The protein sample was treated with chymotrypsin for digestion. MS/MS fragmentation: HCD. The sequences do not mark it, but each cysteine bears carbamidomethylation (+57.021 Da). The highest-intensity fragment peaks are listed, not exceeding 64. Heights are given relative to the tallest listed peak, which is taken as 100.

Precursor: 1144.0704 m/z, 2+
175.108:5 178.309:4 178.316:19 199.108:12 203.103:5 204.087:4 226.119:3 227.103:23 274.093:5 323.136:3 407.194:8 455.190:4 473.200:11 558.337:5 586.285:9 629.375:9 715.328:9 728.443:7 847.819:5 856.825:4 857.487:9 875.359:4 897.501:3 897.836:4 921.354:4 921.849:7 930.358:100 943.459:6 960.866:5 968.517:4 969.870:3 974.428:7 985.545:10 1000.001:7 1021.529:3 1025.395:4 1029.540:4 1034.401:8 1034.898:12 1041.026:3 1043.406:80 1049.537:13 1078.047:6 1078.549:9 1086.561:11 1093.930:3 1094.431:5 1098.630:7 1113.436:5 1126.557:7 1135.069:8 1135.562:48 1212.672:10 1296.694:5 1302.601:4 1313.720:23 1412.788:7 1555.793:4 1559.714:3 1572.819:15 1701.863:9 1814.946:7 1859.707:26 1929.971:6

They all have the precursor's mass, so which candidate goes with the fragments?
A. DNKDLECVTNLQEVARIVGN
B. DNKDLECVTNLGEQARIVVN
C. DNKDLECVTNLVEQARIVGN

A, peptide DNKDLECVTNLQEVARIVGN. Number of matched b and y ions: 26 for A, 18 for B and 23 for C.

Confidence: very strong
Matched peaks: [(455.190, "b4-H2O"), (473.200, "b4"), (558.337, "y5"), (586.285, "b5"), (629.375, "y6"), (715.328, "b6"), (728.443, "y7"), (857.487, "y8"), (875.359, "b7"), (943.459, "b16^2"), (968.517, "y9-NH3"), (974.428, "b8"), (985.545, "y9"), (1000.001, "b17^2"), (1029.540, "y18^2"), (1041.026, "b18-NH3^2"), (1049.537, "b18^2"), (1078.047, "b19^2"), (1078.549, "b19^2 iso1"), (1086.561, "y19^2"), (1098.630, "y10"), (1135.069, "parent-H2O^2"), (1135.562, "parent-NH3^2"), (1212.672, "y11"), (1296.694, "y12-NH3"), (1302.601, "b11"), (1313.720, "y12"), (1412.788, "y13"), (1555.793, "y14-NH3"), (1559.714, "b13"), (1572.819, "y14"), (1701.863, "y15"), (1814.946, "y16"), (1929.971, "y17")]